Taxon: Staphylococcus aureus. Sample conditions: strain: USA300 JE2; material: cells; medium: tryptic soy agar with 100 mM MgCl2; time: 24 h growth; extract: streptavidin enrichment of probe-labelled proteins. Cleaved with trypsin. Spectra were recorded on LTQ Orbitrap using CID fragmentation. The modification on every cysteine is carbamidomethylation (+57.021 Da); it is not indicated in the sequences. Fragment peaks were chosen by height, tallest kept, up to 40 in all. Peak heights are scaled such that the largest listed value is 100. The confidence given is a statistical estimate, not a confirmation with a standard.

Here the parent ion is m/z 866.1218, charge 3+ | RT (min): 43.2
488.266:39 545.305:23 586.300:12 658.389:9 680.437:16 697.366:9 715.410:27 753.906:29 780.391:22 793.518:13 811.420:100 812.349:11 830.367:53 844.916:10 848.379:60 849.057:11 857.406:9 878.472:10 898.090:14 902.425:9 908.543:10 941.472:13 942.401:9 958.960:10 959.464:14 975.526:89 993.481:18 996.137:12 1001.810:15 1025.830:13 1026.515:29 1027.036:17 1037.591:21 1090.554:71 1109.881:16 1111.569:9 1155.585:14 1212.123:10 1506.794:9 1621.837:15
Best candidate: KPEILVLDEPSN(deam)GLDPYGIQELR
Certainty: probable, 90%
Modified residues: deamidation on N12; Chemical formula: C116H186N28O39; Monoisotopic mass: 2595.3432 Da; Mass error: +0.1 ppm; Share of listed intensity explained: 63%; Measured neutral mass: 2595.344 Da
Labelled peaks:
488.266 39 y8++
545.305 23 y4+
586.300 12 ?
658.389 9 y5+
680.437 16 b6+
697.366 9 b13++
715.410 27 y6+
753.906 29 b14++
780.391 22 y14++
793.518 13 b7+
811.420 100 b15++
812.349 11 ?
830.367 53 ?
844.916 10 y15++
848.379 60 ?
849.057 11 ?
857.406 9 ?
878.472 10 y7+
898.090 14 ?
902.425 9 y16++
908.543 10 b8+
941.472 13 b17++
942.401 9 ?
958.960 10 y17++
959.464 14 y17++ 13C
975.526 89 y8+
993.481 18 ?
996.137 12 ?
1001.810 15 ?
1025.830 13 ?
1026.515 29 ?
1027.036 17 ?
1037.591 21 b9+
1090.554 71 y9+
1109.881 16 ?
1111.569 9 ?
1155.585 14 ?
1212.123 10 ?
1506.794 9 b14+
1621.837 15 b15+